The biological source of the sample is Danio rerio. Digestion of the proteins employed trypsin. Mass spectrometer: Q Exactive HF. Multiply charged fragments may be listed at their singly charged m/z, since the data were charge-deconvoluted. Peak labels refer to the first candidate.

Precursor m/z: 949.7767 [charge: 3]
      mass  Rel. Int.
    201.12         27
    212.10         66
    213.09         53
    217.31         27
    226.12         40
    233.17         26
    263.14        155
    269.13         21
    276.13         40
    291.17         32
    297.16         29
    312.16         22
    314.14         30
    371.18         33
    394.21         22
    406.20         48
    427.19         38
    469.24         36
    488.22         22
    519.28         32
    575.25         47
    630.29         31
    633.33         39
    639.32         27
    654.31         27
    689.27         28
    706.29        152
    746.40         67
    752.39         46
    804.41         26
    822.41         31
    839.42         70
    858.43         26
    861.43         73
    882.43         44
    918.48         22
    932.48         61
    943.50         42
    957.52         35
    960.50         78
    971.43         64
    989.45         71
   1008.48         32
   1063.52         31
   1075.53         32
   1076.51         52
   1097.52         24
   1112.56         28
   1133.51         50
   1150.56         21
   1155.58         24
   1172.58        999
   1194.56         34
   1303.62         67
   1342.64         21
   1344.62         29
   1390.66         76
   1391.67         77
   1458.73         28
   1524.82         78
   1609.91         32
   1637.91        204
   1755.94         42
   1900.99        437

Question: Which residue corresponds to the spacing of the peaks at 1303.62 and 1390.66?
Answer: Taking the difference yields 87.04, in agreement with serine (S), residue mass 87.03.

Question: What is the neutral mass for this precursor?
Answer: Computed: 2846.308 Da. Method: (m/z − 1.00728) × 3.

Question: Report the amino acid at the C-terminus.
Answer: It is lysine (K).

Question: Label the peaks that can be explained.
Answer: 201.12 [int. IS], 212.10 [int. PN], 213.09 [int. PD], 269.13 [int. GPN], 291.17 [y3], 312.16 [int. PDV], 314.14 [b3], 406.20 [y4], 427.19 [int. PDVD], 488.22 [int. PEFN], 519.28 [y5], 575.25 [b5], 633.33 [y6], 654.31 [int. PDVDLN], 689.27 [b6-17], 706.29 [b6], 746.40 [y7], 861.43 [y8], 960.50 [y9], 971.43 [b9-18], 989.45 [b9], 1075.53 [y10], 1133.51 [b11], 1155.58 [y11-17], 1172.58 [y11], 1303.62 [y12], 1390.66 [y13]

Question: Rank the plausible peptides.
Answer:
#1 SPEFNMPSVSGPNISMPDVDLNLN(+0.98)GSK [0.99]

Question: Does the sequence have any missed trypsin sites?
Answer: Missed cleavages: none.

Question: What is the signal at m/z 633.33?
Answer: m/z 633.33 is identified as y6, representing the last 6 residues (NLNGSK), charge 1+.